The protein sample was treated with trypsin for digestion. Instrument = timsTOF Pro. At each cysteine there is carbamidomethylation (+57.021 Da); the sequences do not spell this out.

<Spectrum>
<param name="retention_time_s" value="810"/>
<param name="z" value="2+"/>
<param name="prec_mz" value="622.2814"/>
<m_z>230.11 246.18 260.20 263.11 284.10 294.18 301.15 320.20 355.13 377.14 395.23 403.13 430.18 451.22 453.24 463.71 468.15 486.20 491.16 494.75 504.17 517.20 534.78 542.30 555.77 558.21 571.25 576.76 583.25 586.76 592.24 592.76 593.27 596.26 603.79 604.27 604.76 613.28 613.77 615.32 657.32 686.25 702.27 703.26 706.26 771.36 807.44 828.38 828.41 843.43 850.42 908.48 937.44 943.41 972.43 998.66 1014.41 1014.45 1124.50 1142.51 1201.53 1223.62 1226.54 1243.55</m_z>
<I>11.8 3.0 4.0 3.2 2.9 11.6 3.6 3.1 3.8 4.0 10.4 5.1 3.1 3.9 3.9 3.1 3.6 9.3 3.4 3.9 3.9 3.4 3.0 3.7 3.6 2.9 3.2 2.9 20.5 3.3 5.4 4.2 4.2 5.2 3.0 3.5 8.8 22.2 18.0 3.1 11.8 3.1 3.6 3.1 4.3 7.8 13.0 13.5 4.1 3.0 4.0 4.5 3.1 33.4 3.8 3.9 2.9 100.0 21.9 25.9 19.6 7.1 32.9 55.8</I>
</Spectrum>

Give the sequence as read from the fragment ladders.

In neutral form, the 2+ precursor at m/z 622.2814 has a mass of 1242.548 Da.

y series, reading in from the C-terminus, initial value water plus a proton (19.018):
y2 294.18: +275.16 = maybe F + K; order not shown
y3 395.23: +101.05 = T
y4 542.30: +147.07 = F
y5 657.32: +115.02 = D
y6 771.36: +114.04 = N
y7 828.38: +57.02 = G
y8 943.41: +115.03 = D
y9 1014.45: +71.04 = A
y10 1142.51: +128.06 = Q
The whole peptide (MH+) lies 101.05 above the last y ion, matching T

b-ion ladder, read starting at the N-terminus, from a single proton (1.007):
b2 230.11: +229.10 = maybe Q + T; order not shown
b3 301.15: +71.04 = A
b 702.27: +401.12 = an unread stretch

From these steps alone: TQADGNDFT[275.16 Da].

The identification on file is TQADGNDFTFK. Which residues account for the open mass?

275.16 Da is FK, whose residues add up to 275.163.
The peptide's calculated mass is 1242.552 Da.

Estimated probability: 99%
Identified fragments: b2 = 230.11, y2 = 294.18, b3 = 301.15, y3 = 395.23, y4 = 542.30, parent-H2O++ = 613.28, parent-NH3++ = 613.77, y5 = 657.32, b7 = 702.27, y6 = 771.36, y7 = 828.38, y8 = 943.41, y9 = 1014.45, y10-H2O = 1124.50, y10 = 1142.51